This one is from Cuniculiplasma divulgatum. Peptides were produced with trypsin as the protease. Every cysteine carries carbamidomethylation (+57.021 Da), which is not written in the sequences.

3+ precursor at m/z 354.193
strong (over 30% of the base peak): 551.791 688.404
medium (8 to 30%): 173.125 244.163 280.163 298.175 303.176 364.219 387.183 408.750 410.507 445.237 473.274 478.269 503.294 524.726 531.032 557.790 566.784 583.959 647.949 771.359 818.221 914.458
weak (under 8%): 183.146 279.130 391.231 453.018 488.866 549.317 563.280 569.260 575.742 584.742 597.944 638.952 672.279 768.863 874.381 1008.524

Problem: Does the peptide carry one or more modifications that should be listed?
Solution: No modifications to list.

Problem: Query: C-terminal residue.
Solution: Lysine, i.e. K.

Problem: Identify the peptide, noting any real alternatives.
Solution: DEKPISFPK, 0.99

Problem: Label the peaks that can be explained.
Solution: y2 = 244.163, internal PIS-H2O = 280.163, internal PIS = 298.175, y3 = 391.231, y7 2+ = 408.750, y8 2+ = 473.274, y4 = 478.269, y6 = 688.404, b8 = 914.458

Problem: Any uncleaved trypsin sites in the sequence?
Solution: No site was missed.